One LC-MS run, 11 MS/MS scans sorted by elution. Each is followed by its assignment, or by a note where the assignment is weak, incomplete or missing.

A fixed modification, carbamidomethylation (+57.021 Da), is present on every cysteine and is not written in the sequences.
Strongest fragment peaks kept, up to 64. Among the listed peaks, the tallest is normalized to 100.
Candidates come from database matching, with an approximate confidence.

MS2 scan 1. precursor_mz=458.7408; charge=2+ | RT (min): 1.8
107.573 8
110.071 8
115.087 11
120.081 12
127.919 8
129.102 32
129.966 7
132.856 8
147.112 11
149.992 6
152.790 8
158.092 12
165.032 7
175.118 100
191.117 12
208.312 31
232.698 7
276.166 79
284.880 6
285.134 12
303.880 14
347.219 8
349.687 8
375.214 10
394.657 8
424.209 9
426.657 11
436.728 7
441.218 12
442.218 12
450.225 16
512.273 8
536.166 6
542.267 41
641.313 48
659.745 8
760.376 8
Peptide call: AFRHETR
Assignment confidence: 0.75
Identified fragments:
  110.07 imm H
  120.08 imm F
  158.09 y1-NH3
  175.12 y1
  191.12 a2
  276.17 y2
  347.22 a3
  349.69 y5 2+
  375.21 b3
  450.23 precursor-NH3 2+
  512.27 b4
  542.27 y4
  641.31 b5

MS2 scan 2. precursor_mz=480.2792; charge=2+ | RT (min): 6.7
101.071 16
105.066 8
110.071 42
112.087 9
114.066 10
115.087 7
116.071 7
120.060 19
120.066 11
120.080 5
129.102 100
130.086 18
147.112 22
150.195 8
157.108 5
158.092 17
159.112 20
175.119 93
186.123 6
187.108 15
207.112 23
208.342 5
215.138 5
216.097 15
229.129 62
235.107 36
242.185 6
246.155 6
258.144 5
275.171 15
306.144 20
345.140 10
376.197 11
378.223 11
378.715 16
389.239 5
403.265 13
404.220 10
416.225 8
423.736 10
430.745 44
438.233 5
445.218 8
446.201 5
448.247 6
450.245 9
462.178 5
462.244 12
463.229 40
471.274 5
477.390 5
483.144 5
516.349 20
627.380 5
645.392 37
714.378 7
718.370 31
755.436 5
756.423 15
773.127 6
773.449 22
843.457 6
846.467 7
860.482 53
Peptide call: VSQELKGAK
Assignment confidence: 0.99
Identified fragments:
  101.07 imm Q
  129.10 y1-H2O
  130.09 y1-NH3
  147.11 y1
  159.11 a2
  187.11 b2
  258.14 y3-NH3
  275.17 y3
  345.14 internal SQE
  378.22 y7-H2O 2+
  378.72 y7-NH3 2+
  403.27 y4
  430.75 y8 2+
  471.27 precursor-H2O 2+
  516.35 y5
  627.38 y6-H2O
  645.39 y6
  755.44 y7-H2O
  756.42 y7-NH3
  773.45 y7
  843.46 y8-NH3
  860.48 y8

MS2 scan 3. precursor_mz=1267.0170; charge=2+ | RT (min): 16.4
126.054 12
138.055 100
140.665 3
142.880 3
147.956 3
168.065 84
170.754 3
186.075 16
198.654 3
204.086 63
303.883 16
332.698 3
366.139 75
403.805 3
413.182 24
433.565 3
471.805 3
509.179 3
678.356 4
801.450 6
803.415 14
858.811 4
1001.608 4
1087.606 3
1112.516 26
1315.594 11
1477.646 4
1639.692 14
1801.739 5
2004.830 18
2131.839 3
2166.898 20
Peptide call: none found

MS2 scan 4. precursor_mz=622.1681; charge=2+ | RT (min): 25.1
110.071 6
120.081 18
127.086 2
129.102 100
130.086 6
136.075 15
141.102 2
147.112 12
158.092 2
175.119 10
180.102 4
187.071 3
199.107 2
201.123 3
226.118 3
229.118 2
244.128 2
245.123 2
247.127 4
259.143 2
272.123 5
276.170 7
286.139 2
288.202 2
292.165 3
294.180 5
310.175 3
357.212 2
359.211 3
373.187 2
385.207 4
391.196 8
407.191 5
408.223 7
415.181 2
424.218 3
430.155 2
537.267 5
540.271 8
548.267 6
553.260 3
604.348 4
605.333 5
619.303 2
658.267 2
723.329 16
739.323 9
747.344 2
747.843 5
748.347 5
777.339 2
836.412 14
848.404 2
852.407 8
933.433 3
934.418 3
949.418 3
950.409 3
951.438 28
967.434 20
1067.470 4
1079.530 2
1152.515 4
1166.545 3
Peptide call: no confident match

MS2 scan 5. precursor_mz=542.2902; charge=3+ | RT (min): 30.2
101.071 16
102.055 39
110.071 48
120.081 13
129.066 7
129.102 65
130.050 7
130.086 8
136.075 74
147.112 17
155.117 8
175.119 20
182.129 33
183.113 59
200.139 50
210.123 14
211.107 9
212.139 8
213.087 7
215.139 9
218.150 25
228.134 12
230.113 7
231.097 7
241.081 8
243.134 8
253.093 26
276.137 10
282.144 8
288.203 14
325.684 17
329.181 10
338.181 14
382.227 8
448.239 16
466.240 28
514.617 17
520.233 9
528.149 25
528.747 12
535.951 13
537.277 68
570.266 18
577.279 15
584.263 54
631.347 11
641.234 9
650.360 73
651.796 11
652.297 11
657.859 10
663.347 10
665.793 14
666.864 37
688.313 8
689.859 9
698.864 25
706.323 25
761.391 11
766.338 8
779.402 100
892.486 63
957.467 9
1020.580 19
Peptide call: unassigned

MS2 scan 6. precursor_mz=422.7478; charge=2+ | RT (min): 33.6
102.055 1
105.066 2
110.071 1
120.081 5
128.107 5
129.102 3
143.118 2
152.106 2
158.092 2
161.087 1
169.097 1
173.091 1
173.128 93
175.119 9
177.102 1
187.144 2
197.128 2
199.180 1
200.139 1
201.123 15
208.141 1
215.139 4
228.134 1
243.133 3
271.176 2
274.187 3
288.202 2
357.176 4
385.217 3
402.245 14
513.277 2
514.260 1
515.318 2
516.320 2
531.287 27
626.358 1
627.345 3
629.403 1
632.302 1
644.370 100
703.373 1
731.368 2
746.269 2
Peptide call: SILENLR
Assignment confidence: 0.85
Identified fragments:
  102.06 imm E
  158.09 y1-NH3
  173.13 a2
  175.12 y1
  200.14 internal NL-CO
  201.12 b2
  215.14 internal LE-CO
  228.13 internal NL
  243.13 internal LE
  271.18 y2-NH3
  288.20 y2
  357.18 internal LEN
  385.22 y3-NH3
  402.25 y3
  513.28 y4-H2O
  514.26 y4-NH3
  531.29 y4
  626.36 y5-H2O
  627.35 y5-NH3
  644.37 y5

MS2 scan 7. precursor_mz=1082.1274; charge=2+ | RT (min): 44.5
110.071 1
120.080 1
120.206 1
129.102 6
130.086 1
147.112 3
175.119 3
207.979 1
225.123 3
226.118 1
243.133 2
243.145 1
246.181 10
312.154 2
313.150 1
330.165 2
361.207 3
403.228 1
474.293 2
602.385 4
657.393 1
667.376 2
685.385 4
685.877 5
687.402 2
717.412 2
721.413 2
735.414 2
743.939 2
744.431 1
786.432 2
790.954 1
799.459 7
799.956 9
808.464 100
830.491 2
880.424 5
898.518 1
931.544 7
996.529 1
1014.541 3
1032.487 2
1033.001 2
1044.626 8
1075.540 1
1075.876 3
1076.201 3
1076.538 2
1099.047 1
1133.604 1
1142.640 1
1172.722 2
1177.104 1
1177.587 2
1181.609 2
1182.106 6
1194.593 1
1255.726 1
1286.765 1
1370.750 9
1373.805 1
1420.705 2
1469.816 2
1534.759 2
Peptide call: none found

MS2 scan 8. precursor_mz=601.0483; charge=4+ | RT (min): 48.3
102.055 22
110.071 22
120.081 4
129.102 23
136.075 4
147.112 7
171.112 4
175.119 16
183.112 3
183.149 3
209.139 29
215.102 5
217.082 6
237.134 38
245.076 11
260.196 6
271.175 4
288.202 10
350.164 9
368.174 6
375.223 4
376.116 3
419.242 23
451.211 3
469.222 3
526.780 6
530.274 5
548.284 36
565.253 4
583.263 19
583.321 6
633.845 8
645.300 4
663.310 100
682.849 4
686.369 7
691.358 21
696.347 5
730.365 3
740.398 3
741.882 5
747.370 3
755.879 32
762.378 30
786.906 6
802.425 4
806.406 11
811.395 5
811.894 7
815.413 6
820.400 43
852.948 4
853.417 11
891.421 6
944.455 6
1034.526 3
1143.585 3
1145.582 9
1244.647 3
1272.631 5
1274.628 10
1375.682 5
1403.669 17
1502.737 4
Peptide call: unassigned

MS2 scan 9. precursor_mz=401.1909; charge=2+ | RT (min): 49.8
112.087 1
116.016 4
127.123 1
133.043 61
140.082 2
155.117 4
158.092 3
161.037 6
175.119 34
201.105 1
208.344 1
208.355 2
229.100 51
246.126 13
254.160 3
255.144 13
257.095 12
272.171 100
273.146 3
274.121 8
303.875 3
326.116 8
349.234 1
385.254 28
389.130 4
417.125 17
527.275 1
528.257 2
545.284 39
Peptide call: DDADLPR
Assignment confidence: 0.45
Identified fragments:
  112.09 imm R-NH3
  158.09 y1-NH3
  175.12 y1
  254.16 y2-H2O
  255.14 y2-NH3
  272.17 y2
  385.25 y3
  389.13 a4
  417.13 b4

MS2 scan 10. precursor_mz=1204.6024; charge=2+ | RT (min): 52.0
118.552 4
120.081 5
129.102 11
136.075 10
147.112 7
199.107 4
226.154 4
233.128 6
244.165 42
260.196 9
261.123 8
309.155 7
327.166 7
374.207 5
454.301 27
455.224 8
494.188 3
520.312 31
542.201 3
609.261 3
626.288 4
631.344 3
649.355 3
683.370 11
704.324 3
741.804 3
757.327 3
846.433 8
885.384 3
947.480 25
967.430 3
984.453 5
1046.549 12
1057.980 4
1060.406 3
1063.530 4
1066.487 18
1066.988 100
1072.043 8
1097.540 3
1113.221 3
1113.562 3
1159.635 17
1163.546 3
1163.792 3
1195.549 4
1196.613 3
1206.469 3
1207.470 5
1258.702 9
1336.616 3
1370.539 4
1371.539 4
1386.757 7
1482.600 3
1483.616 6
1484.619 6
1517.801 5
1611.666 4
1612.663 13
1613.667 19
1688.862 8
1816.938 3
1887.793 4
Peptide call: no peptide assigned

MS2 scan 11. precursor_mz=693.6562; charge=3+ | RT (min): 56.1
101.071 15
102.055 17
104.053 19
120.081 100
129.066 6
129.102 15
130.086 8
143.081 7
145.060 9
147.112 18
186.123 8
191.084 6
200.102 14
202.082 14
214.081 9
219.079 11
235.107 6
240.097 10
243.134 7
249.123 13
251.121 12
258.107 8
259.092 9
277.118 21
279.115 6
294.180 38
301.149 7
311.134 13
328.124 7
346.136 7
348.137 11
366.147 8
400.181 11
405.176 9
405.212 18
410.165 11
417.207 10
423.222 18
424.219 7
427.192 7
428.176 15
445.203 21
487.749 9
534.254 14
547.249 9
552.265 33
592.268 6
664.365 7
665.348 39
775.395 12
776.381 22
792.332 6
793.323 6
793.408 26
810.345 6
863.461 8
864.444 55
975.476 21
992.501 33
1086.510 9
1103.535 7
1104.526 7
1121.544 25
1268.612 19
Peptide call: unknown

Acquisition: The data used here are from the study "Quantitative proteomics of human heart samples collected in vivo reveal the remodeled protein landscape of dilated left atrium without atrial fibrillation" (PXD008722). The biological material was derived from Homo sapiens. Sample details: material: right atrium biopsy; clinical group: mitral valve regurgitation; fraction: 12. Protein cleavage by trypsin. MS/MS on Q Exactive, fragmentation by HCD.